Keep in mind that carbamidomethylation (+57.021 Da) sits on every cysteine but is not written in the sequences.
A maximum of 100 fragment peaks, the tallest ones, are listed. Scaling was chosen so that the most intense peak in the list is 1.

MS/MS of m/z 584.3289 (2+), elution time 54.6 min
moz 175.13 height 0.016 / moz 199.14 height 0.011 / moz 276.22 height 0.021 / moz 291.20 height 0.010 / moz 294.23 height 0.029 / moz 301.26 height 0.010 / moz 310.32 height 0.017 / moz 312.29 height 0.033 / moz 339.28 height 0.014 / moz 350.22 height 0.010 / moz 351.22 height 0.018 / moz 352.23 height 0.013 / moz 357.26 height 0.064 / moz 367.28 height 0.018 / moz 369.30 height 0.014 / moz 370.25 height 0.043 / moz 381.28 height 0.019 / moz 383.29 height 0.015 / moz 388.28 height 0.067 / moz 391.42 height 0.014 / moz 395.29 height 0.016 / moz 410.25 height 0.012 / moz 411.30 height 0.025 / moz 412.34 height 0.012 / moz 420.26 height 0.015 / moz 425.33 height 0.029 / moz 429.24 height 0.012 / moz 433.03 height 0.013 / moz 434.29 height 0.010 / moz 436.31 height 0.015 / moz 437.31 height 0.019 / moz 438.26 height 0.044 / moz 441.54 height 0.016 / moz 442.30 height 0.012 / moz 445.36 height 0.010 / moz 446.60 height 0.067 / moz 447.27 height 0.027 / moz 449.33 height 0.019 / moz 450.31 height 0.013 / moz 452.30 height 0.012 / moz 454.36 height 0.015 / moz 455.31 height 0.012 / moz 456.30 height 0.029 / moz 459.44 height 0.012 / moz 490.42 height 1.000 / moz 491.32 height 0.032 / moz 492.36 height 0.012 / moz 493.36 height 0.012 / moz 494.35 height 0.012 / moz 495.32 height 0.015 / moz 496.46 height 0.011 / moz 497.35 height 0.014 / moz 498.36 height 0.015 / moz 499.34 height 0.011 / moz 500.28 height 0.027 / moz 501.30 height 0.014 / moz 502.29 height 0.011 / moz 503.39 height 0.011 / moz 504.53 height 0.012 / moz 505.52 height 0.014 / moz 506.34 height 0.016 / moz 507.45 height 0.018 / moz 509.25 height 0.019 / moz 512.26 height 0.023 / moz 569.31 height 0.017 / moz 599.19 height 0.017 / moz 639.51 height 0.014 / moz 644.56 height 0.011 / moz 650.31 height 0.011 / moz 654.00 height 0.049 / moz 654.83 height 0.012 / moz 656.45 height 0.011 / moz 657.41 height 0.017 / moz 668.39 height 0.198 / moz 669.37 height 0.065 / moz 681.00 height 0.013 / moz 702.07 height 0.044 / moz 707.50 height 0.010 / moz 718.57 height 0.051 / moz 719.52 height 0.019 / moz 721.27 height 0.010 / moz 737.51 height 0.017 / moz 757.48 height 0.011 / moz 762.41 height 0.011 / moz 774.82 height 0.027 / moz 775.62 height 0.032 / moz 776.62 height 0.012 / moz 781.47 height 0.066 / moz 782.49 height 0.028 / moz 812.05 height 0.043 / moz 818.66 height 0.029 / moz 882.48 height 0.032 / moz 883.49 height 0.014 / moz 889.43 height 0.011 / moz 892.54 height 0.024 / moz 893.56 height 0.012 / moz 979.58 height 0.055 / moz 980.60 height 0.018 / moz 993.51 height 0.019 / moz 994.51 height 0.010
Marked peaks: y2 (312.29); y3 (425.33); y4 (512.26); y6 (668.39); y7 (781.47); y8 (882.48); y9 (979.58); y9^2 (490.42); b5 (500.28); y2-H2O (294.23); y6+i (669.37); y7+i (782.49); y8+i (883.49); y9+i (980.60)
Match: TSPTLVGSIHR
How sure: 0.99
Calculated monoisotopic mass: 1166.6408 Da | Explained intensity: 50% | Bond coverage: 7 of 10 | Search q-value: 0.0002 | Order not fixed by the main ion series: T1-S2, V6-G7, H10-R11

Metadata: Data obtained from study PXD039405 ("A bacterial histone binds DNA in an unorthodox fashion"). Recorded for this sample: organism: Bdellovibrio bacteriovorus; material: cells; extract: sucrose gradient top fraction (soluble cytosolic proteins); method: LTQ Orbitrap Velos, CID, 120 min stepped gradient. Enzyme used for proteolysis: trypsin. Fragmented using CID. Fragment tolerance: 0.5 m/z.